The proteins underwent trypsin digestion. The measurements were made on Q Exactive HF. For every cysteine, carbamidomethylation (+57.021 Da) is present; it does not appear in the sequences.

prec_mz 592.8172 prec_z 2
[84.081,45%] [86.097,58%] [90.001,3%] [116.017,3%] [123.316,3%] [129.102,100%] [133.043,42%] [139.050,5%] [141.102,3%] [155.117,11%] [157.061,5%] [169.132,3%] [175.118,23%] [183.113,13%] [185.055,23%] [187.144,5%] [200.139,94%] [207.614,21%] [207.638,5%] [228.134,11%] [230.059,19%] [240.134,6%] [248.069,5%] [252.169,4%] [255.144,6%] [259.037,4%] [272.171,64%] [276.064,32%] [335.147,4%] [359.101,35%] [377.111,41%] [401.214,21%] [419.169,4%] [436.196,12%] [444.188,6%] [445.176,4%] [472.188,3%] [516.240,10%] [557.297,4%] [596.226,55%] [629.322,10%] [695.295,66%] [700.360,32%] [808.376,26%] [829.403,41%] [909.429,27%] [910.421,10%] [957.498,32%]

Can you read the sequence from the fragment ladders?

The precursor's neutral mass is 1183.620 Da, given m/z 592.8172 and charge 2+.

Here is the y series, read from the C-terminus and starting from water plus a proton (19.018):
y1 175.118: +156.100 = R
y2 272.171: +97.053 = P
y3 401.214: +129.043 = E
y4 516.240: +115.026 = D
y5 629.322: +113.082 = L/I
y6 700.360: +71.038 = A
y7 829.403: +129.043 = E
y8 957.498: +128.095 = K
From the last y ion to the whole peptide (MH+): 227.13 = a gap consistent with A + R, or L/I + N, or Q + V

That gives {227.13}KEALDEPR; these steps do not settle the rest. I and L are not distinguished.

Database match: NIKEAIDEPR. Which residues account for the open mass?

- NI: calculated 227.127, observed 227.13
Whole peptide: calculated 1183.620 Da, measured 1183.620.

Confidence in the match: high
Peak annotations:
84.08 imm(K-NH3)
86.10 imm(L/I)
175.12 y1
200.14 a2
228.13 b2
255.14 y2-NH3
272.17 y2
401.21 y3
516.24 y4
629.32 y5
700.36 y6
829.40 y7
957.50 y8